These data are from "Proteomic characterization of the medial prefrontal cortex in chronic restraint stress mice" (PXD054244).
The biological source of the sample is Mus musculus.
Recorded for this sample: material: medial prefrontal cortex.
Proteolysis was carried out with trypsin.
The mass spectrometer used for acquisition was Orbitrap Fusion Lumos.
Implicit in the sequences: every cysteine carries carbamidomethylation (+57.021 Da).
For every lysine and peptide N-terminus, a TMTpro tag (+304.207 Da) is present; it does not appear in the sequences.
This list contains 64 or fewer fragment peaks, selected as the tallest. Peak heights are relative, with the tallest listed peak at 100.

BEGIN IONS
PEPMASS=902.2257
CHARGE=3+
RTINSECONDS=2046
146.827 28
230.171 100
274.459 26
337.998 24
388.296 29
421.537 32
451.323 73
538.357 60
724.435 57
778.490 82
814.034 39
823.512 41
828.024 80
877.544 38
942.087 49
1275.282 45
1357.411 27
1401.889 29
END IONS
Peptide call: KKEEQVVQVWSK, 99%
Modifications: only the fixed ones
Elemental formula: C99[13C]28H210N22[15N]8O32
Monoisotopic mass: 2703.6430 Da
Precursor mass error: +4.5 ppm
Matched intensity: 46%
Protein match: Protein PRRC2C (Prrc2c, Q3TLH4)
Position in protein: 1673-1684
Organism: Mus musculus
Neutral mass: 2703.655 Da
Fragment assignments:
451.323  y1
538.357  y2
724.435  y3
778.490  b5^2
823.512  y4
828.024  b6^2